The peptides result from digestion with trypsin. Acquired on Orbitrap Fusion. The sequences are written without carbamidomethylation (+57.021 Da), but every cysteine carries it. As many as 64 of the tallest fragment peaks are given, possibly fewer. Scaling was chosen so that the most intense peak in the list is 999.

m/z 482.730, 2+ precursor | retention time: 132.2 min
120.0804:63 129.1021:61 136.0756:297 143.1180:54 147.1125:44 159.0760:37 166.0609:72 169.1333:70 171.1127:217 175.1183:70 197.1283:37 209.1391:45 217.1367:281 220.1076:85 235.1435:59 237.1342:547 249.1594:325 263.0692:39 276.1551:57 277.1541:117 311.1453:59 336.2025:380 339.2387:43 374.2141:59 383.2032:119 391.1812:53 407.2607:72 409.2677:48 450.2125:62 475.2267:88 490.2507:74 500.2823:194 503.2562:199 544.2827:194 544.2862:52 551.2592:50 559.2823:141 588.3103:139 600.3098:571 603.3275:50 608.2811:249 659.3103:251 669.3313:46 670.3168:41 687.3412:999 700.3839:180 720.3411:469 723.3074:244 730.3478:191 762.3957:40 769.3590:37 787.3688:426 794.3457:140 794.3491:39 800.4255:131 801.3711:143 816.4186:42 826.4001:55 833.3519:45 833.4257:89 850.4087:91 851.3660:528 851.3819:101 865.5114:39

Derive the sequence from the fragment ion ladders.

Given a precursor m/z of 482.730 and a charge of 2+, the neutral mass equals 963.445 Da.

y series, reading in from the C-terminus, initial value water plus a proton (19.018):
y1 175.1183: +156.1005 = R
y3 450.2125: +275.0942 = a gap that could be M(+15.99) + Q
y4 551.2592: +101.0467 = T
y5 608.2811: +57.0219 = G
y6 723.3074: +115.0263 = D
y7 794.3457: +71.0383 = A
y8 851.3660: +57.0203 = G
From the final y ion to the full peptide (MH+): 113.09 = L/I

These singly charged ions give only part of the sequence: LGADGT[275.0942]R. L is written for L/I.

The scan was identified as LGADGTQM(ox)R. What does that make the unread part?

275.0942 = QM(ox) (calculated 275.094)
The whole peptide comes to 963.444 Da, against 963.445 measured.

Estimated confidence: high
Annotated peaks:
- a2, 143.1180
- b2, 171.1127
- y1, 175.1183
- y3, 450.2125
- y5-CH4SO, 544.2827
- y4, 551.2592
- y5, 608.2811
- y6-CH4SO, 659.3103
- y6, 723.3074
- y7-CH4SO, 730.3478
- y8-CH4SO, 787.3688
- y7, 794.3457
- y8-H2O, 833.3519
- y8, 851.3660